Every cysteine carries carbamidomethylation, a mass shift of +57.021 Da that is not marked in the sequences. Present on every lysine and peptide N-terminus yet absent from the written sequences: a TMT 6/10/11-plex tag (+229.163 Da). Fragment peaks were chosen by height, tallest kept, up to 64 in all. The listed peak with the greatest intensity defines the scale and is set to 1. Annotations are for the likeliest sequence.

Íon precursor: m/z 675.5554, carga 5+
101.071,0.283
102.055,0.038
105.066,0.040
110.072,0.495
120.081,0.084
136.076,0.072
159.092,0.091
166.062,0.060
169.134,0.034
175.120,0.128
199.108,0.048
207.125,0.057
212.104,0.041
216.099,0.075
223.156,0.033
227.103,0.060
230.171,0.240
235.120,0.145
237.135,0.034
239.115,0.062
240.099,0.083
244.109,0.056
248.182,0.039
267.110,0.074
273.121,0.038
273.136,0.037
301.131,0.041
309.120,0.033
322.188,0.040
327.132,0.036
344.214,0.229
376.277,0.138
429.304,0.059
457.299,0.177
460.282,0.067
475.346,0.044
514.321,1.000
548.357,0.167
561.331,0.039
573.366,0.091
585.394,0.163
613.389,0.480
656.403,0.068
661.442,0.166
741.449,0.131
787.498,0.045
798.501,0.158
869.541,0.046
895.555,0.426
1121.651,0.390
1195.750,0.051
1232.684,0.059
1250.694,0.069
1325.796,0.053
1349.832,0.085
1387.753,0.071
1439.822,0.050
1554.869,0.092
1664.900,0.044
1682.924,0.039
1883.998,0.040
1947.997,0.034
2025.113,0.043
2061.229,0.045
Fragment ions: y1+ +R (175.120) | y2+ +F (322.188) | y4+ +LL (548.357) | y5+ +I (661.442) | y6+ +H (798.501) | y7+ +P (895.555) | y9+ +PE (1121.651) | y9++ (561.331) | y10+ +E (1250.694) | y11+ +H (1387.753) | y15+ (1947.997) | b1+ +N (344.214) | b2+ +L (457.299) | b3+ +G (514.321) | b4+ +V (613.389) | b5+ +Q (741.449) | y10-H2O+ (1232.684) | y15-CH4SO+ (1883.998) | a2+ (429.304) | a4+ (585.394) | internal-EP-CO (199.108) | internal-PH-CO (207.125) | internal-QS (216.099) | internal-EP (227.103) | internal-PH (235.120) | internal-VH (237.135) | internal-HE-CO (239.115) | internal-GW (244.109) | internal-HE (267.110) | internal-SQG (273.121) | internal-HY-CO (273.136) | internal-HY (301.131) | imm Q (101.071) | imm E (102.055) | imm H (110.072) | imm F (120.081) | imm Y (136.076) | imm W (159.092) | cleaved tag (230.171)
Sequences that fit: {"NLGVQQSQGWVHYM[+15.9949]IHEPEPHILLFR": "99%"}
PTMs: oxidation on M14
Calculated monoisotopic mass: 3372.7393 Da
Precursor error: +0.4 ppm
Explained intensity: 81%
Bonds covered: 15 of 25
Protein: Cyclin-dependent kinases regulatory subunit 1 (CKS1B, P61024)
Species: Homo sapiens

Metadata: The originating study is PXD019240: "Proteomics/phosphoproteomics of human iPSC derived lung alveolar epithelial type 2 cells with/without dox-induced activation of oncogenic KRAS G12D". Source organism: Homo sapiens. Conditions of this sample: strain: iPSC line with NKX2-1 GFP and SFTPC tdTomato reporters; material: iPSC-derived alveolar epithelial type 2 cells; genotype: doxycycline-inducible KRAS G12D in AAVS1; extract: whole proteome; tmt mix: doxycycline vs vehicle. Cleavage enzyme: trypsin. Acquired on Q Exactive HF-X. These are deconvoluted peaks, so an ion of higher charge, the precursor included, can appear at its 1+ m/z.